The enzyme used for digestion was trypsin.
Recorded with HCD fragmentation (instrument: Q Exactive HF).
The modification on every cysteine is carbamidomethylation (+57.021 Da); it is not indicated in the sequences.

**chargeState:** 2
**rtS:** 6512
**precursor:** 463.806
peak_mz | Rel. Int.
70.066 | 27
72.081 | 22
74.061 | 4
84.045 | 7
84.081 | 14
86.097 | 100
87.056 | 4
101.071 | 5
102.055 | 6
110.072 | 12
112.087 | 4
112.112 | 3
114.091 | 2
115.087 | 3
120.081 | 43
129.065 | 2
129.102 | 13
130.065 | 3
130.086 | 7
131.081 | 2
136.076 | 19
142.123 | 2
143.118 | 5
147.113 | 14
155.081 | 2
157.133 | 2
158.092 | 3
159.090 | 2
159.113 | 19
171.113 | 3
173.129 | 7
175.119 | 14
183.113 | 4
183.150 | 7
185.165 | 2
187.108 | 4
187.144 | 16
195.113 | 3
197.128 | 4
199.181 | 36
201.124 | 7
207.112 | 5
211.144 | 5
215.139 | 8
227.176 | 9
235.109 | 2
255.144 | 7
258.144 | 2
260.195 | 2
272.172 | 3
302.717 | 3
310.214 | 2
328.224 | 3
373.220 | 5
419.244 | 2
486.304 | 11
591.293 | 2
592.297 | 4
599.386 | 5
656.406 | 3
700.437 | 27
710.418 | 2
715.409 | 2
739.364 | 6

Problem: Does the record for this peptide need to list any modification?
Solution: No, none to report.

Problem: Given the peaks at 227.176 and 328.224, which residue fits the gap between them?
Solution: Gap: 101.048 | Match: threonine (T) | Residue mass: 101.048

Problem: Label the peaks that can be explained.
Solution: 175.119 (y1); 272.172 (y2); 373.220 (y3); 486.304 (y4); 599.386 (y5); 700.437 (y6); 227.176 (b2); 328.224 (b3); 158.092 (y1-NH3); 255.144 (y2-NH3); 310.214 (b3-H2O); 199.181 (a2); 187.144 (int(IT-CO)); 197.128 (int(IT-H2O)); 215.139 (int(IT)); 70.066 (imm. P); 74.061 (imm. T); 86.097 (imm. L/I); 112.087 (imm. R-NH3)

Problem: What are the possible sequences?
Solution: LITLLTPR [high, 99%]

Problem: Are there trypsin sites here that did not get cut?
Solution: There are none.

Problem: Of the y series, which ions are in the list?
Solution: y1, y2, y3, y4, y5 and y6.

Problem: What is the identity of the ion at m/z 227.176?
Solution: Assignment for m/z 227.176: b2, i.e. the first 2 residues (LI), charge 1+.